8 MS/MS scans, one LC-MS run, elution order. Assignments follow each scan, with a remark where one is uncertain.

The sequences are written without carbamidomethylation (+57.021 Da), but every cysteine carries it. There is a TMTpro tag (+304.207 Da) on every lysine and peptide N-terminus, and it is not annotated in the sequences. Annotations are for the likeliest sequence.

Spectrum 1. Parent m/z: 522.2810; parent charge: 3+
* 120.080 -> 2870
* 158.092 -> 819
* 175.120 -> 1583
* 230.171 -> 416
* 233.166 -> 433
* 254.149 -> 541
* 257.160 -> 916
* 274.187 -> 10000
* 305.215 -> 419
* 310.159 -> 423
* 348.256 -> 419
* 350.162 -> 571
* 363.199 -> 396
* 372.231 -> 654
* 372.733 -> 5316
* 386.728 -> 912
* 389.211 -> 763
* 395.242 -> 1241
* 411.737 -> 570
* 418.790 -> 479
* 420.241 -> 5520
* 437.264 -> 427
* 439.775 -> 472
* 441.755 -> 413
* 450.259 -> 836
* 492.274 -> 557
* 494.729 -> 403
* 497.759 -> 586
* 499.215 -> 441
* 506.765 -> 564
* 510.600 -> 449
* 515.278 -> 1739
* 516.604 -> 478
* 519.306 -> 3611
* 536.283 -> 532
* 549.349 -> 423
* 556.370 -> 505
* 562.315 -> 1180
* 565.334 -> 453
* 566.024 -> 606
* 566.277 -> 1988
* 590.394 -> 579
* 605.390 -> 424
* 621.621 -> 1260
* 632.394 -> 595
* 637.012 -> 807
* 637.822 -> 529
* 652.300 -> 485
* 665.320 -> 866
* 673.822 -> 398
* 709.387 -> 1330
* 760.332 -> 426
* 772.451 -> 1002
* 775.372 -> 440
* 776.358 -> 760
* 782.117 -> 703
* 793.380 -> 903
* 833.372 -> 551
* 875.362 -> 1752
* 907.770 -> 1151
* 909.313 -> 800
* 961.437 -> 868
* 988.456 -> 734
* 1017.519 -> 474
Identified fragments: [(175.120, "y1"), (274.187, "y2"), (389.211, "y3"), (536.283, "y4"), (665.320, "y5"), (793.380, "y6"), (420.241, "b1"), (519.306, "b2"), (632.394, "b3"), (772.451, "b5"), (158.092, "y1-NH3"), (257.160, "y2-NH3"), (775.372, "y6-H2O"), (776.358, "y6-NH3"), (833.372, "y7-NH3"), (516.604, "precursor-NH3+++"), (254.149, "int LT[Dehydrated]G"), (120.080, "imm. F"), (305.215, "cleaved tag")]
Leading candidate: DVLT[Dehydrated]GQEFDVR
Est. probability: 0.90

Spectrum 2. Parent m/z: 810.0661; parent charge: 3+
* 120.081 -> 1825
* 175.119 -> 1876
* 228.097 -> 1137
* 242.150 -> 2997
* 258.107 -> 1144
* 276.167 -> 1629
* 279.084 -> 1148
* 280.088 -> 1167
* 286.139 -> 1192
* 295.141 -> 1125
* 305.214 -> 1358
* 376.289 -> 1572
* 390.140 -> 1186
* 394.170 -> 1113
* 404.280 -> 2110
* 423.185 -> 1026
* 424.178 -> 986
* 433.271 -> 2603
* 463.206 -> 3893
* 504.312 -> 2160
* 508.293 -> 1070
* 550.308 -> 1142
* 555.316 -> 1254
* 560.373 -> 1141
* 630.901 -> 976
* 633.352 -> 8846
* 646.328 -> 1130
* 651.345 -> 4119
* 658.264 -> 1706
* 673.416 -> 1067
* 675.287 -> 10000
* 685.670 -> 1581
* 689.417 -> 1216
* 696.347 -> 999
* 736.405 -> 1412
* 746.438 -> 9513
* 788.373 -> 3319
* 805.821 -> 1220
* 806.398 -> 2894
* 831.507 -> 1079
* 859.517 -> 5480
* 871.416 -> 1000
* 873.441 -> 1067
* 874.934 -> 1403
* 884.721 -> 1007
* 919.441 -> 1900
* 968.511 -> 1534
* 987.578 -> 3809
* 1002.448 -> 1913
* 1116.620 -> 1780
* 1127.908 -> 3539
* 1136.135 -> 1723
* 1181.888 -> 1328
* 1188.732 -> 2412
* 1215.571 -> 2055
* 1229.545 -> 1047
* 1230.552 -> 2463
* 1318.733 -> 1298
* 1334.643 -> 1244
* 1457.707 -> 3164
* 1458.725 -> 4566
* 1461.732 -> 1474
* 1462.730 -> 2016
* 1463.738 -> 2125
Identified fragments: [(175.119, "y1"), (463.206, "y3"), (675.287, "y5"), (788.373, "y6"), (433.271, "b1"), (504.312, "b2"), (633.352, "b3"), (746.438, "b4"), (859.517, "b5"), (987.578, "b6"), (1116.620, "b7"), (658.264, "y5-NH3"), (1002.448, "y8-CH4SO"), (305.214, "cleaved tag")]
Leading candidate: QAEILQESRM[Oxidation]MIPDCQR selected as M+3
Est. probability: 0.50
Runners-up: QAEILQESRMM[Oxidation]IPDCQR selected as M+3 (0.30); QAEILQ[Deamidated]ESRM[Oxidation]MIPDCQR selected as M+2 (0.05)

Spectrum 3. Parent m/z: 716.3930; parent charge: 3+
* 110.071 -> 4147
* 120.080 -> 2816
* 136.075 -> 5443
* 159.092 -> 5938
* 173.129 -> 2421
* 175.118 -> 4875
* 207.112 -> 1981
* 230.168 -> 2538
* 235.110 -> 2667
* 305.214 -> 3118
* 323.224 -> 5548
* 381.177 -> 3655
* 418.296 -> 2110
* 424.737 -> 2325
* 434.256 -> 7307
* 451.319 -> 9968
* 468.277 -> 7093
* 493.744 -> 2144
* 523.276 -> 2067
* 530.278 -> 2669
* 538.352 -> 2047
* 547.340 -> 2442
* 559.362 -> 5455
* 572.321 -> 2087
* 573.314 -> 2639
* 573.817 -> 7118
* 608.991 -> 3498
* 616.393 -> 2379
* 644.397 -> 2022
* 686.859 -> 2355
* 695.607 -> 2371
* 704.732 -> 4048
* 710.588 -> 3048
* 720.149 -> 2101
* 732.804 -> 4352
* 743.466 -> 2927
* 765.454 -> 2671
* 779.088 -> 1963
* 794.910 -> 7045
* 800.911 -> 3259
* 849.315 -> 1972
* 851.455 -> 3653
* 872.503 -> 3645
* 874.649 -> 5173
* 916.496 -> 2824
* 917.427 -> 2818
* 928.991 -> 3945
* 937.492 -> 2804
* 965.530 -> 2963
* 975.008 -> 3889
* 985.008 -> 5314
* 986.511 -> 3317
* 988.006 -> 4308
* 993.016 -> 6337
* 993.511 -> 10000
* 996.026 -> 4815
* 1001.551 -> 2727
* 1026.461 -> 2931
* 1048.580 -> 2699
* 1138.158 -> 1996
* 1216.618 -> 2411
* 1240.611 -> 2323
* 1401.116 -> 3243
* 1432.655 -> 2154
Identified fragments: [(175.118, "y1"), (559.362, "y5"), (1216.618, "y11"), (686.859, "y12++"), (800.911, "y14++"), (418.296, "b1"), (547.340, "b2"), (794.910, "b11++"), (851.455, "b12++"), (937.492, "b14++"), (928.991, "b14-NH3++"), (305.214, "cleaved tag")]
Leading candidate: LEVERDN[Deamidated]LAQDLATVR
Est. probability: 0.50
Runners-up: LEVERDNLAQ[Deamidated]DLATVR (0.35)
The fragments leave the site open.

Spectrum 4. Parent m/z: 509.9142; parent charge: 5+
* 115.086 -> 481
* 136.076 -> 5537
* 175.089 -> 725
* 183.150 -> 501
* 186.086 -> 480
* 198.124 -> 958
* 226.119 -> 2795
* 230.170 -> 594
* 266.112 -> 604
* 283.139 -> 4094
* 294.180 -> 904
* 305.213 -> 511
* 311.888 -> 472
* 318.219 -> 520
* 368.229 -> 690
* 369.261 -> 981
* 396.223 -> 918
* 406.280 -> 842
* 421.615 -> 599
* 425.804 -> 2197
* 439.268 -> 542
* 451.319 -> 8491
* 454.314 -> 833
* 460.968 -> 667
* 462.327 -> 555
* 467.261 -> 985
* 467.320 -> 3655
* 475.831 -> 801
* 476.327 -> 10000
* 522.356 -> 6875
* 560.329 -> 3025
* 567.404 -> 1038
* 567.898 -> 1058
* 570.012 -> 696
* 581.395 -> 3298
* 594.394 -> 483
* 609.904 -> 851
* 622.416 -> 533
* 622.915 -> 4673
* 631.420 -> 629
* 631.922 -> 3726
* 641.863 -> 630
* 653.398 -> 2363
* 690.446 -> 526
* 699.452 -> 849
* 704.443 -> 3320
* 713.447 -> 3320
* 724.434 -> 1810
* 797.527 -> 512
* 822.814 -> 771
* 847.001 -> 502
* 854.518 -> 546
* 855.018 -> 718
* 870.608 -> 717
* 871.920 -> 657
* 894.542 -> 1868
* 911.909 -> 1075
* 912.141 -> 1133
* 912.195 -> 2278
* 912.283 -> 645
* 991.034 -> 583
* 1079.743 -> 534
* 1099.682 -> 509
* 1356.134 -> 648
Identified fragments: [(451.319, "y1"), (522.356, "y2"), (653.398, "y3"), (724.434, "y4"), (894.542, "y6"), (560.329, "y8++"), (641.863, "y9++"), (369.261, "b1++"), (425.804, "b2++"), (476.327, "b3++"), (581.395, "b5++"), (631.922, "b6++"), (713.447, "b7++"), (854.518, "b10++"), (467.320, "b3-H2O++"), (622.915, "b6-H2O++"), (704.443, "b7-H2O++"), (186.086, "int QG"), (198.124, "int PQ-CO"), (226.119, "int PQ"), (283.139, "int PQG"), (396.223, "int PQGL"), (467.261, "int PQGLA"), (136.076, "imm. Y"), (305.213, "cleaved tag"), (855.018, "b10++ isotope")]
Leading candidate: KLTPITYPQGLAMAK selected as M+1
Est. probability: 0.99

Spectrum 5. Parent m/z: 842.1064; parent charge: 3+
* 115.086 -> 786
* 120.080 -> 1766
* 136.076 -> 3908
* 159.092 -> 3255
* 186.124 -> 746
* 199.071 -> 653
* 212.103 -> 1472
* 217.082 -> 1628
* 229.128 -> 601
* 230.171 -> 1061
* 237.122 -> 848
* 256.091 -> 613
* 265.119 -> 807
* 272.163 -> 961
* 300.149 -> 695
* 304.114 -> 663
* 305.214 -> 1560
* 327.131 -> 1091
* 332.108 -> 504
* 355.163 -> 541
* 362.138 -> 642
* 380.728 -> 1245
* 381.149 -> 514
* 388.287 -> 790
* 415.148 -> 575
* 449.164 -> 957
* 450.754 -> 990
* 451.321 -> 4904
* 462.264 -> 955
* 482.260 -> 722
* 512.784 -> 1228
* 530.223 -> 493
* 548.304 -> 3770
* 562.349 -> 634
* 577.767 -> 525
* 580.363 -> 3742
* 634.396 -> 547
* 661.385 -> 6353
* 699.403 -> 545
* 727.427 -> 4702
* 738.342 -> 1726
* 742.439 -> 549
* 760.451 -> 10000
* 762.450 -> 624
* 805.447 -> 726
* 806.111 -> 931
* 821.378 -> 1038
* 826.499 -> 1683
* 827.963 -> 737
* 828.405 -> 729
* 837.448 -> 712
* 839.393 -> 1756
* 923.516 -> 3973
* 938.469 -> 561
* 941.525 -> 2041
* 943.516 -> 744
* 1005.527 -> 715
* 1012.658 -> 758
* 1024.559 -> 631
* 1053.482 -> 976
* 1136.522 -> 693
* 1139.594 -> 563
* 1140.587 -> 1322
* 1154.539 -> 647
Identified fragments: [(451.321, "y1"), (580.363, "y2"), (727.427, "y3"), (826.499, "y4"), (941.525, "y5"), (548.304, "b3"), (661.385, "b4"), (760.451, "b5"), (923.516, "b6"), (1024.559, "b7"), (1139.594, "b8"), (562.349, "y2-H2O"), (462.264, "y5-H2O++"), (742.439, "b5-H2O"), (199.071, "int TD-H2O"), (217.082, "int TD"), (237.122, "int YT-CO"), (265.119, "int YT"), (304.114, "int TDS"), (332.108, "int DSE"), (120.080, "imm. F"), (136.076, "imm. Y"), (305.214, "cleaved tag")]
Leading candidate: GGELVYTDSEARDVFEK selected as M+1
Est. probability: 0.90

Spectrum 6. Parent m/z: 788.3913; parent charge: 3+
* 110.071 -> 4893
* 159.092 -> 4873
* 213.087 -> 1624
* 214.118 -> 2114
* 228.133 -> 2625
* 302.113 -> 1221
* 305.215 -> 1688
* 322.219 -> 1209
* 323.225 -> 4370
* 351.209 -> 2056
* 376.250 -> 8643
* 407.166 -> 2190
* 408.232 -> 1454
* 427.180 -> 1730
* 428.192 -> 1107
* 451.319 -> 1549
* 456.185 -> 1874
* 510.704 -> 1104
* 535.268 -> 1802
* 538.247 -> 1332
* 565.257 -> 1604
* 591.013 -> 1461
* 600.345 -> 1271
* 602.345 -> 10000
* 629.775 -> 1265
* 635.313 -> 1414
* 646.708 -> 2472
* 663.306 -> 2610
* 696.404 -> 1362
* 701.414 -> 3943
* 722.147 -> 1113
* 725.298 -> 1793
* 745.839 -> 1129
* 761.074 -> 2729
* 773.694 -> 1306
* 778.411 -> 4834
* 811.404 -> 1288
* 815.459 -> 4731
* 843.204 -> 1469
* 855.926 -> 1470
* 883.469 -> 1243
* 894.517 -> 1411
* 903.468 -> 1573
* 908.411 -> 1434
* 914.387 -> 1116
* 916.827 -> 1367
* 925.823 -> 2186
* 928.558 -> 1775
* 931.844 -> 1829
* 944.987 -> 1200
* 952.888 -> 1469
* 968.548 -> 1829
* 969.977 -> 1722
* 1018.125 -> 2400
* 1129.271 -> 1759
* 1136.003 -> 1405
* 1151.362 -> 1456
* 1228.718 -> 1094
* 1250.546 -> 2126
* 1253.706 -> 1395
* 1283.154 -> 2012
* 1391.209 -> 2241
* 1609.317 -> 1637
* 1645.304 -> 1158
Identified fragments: [(725.298, "y6"), (1250.546, "y11"), (663.306, "y18+++"), (376.250, "b1"), (602.345, "b3"), (701.414, "b4"), (815.459, "b5"), (302.113, "y2-NH3"), (407.166, "int HGPD"), (427.180, "int PDVD"), (456.185, "int GPDW"), (110.071, "imm. H"), (159.092, "imm. W"), (305.215, "cleaved tag")]
Leading candidate: APEVNLNAPDVDVHGPDWN
Est. probability: 0.90

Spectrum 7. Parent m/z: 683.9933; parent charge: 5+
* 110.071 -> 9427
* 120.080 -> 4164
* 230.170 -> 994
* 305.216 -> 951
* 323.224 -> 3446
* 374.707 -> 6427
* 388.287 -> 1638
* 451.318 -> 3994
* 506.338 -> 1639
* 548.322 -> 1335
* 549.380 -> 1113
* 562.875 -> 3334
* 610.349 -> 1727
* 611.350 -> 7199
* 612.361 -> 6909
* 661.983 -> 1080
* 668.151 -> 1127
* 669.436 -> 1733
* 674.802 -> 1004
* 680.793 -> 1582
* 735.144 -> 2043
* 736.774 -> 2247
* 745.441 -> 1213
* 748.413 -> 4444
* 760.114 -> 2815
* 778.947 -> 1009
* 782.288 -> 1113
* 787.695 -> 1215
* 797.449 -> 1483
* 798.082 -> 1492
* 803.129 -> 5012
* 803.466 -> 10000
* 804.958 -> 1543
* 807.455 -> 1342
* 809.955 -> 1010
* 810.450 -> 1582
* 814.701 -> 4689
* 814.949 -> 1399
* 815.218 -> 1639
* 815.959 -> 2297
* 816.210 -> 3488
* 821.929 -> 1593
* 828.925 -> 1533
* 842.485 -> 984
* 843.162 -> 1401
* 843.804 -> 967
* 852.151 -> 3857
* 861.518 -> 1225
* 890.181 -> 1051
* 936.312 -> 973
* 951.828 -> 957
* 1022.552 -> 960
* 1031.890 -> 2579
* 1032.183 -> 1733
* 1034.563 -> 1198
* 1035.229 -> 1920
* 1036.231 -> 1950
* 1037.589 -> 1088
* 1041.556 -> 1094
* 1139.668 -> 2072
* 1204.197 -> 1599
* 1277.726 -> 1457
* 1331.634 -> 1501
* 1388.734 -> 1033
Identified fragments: [(451.318, "y1"), (611.350, "y2"), (748.413, "y3"), (374.707, "y3++"), (506.338, "b6++"), (562.875, "b7++"), (1204.197, "b16++"), (803.129, "b16+++"), (1277.726, "b17++"), (852.151, "b17+++"), (110.071, "imm. H"), (120.080, "imm. F"), (305.216, "cleaved tag"), (803.466, "b16+++ isotope")]
Leading candidate: RPLVLQLVTSKAEYAEFLHCK selected as M+1
Est. probability: 0.45

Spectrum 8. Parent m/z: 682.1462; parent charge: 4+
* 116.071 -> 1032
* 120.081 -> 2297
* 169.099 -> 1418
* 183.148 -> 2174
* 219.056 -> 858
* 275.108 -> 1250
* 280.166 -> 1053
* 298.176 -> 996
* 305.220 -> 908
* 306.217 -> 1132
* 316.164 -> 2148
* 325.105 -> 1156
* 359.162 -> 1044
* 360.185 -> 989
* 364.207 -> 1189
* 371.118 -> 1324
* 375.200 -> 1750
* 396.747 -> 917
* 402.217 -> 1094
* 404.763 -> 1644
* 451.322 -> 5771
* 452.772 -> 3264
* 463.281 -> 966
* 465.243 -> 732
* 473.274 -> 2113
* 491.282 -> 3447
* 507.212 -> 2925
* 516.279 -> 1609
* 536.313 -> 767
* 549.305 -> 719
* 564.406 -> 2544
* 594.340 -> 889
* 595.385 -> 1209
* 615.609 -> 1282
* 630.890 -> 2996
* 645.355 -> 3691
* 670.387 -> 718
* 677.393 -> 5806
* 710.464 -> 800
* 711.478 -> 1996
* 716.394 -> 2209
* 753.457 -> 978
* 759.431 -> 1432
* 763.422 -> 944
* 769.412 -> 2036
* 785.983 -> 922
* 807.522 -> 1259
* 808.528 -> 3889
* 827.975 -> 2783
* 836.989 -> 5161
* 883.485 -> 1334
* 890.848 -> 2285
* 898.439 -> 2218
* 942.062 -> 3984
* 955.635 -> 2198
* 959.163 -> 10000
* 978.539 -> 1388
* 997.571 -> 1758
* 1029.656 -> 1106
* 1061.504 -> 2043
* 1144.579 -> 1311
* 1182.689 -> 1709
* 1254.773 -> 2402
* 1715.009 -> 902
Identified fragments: [(451.322, "y1"), (564.406, "y2"), (711.478, "y3"), (808.528, "y4"), (404.763, "y4++"), (1254.773, "y8"), (491.282, "b2"), (645.355, "b4"), (716.394, "b5"), (997.571, "b8"), (473.274, "b2-H2O"), (769.412, "b6-H2O"), (463.281, "a2"), (677.393, "precursor-H2O++++"), (280.166, "int PLS-H2O"), (298.176, "int PLS"), (120.081, "imm. F")]
Leading candidate: GEPGAAPLSAPAFSLVFPFLK selected as M+1
Est. probability: 0.90

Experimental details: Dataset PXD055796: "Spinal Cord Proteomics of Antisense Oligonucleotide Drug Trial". The sample comes from Homo sapiens. Digested with trypsin. Instrument used: Orbitrap Astral. Fragmentation used: HCD.